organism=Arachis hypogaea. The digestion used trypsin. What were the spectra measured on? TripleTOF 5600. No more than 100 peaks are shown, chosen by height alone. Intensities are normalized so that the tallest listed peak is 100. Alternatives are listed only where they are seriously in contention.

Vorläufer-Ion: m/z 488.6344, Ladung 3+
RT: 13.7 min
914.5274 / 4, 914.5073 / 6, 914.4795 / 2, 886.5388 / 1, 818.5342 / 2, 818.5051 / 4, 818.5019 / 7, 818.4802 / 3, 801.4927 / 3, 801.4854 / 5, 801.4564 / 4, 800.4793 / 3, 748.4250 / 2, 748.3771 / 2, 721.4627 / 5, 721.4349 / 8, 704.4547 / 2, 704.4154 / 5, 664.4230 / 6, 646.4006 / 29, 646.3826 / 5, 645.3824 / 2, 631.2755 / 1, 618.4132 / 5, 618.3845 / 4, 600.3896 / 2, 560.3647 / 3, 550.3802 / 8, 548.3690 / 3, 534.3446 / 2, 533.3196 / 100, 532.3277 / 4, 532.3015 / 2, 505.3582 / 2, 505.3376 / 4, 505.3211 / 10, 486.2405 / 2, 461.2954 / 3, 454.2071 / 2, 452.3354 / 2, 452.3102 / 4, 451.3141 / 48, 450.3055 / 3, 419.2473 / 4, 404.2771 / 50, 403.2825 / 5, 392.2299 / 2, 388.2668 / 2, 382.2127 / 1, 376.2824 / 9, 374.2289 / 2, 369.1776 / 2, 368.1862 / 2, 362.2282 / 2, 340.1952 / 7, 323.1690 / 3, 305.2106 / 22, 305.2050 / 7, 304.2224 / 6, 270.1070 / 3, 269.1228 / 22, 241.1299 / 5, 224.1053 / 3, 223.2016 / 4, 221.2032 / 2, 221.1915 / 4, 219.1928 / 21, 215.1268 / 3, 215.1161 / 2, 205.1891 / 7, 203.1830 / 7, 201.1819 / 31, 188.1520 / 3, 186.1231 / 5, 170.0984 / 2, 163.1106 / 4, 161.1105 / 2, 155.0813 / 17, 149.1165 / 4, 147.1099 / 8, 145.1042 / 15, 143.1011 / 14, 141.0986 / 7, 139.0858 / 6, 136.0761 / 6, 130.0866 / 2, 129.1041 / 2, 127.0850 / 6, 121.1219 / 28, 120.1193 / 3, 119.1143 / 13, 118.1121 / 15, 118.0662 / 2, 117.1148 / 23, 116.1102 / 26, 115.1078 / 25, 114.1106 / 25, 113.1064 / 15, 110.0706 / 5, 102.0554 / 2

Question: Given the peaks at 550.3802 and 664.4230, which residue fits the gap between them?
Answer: A residue mass of 114.0429, that of asparagine (N), matches the observed gap of 114.0428.

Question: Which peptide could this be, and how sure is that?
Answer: {"[iTRAQ8plex]-VELPGNVK[iTRAQ8plex]": 0.99}

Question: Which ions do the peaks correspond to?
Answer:
- 451.3141: y1
- 550.3802: y2
- 664.4230: y3
- 721.4349: y4
- 818.5051: y5
- 404.2771: b1
- 533.3196: b2
- 646.4006: b3
- 800.4793: b5
- 914.5274: b6
- 704.4154: y4-NH3
- 801.4854: y5-NH3
- 376.2824: a1
- 505.3211: a2
- 618.4132: a3
- 127.0850: internal PG-CO
- 155.0813: internal PG
- 269.1228: internal PGN
- 368.1862: internal PGNV
- 102.0554: imm. E
- 305.2106: whole tag
- 113.1064: reporter
- 114.1106: reporter
- 115.1078: reporter
- 116.1102: reporter
- 117.1148: reporter
- 118.1121: reporter
- 119.1143: reporter
- 120.1193: reporter
- 121.1219: reporter
- 452.3102: y1 M+1
- 801.4927: b5 M+1

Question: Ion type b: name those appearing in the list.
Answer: b1, b2, b3, b5 and b6.

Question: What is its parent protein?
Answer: Elongation factor Tu (Ahy_B06g080075, A0A444YGW9), residues 402 to 409.

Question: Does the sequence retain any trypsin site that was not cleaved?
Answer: Zero.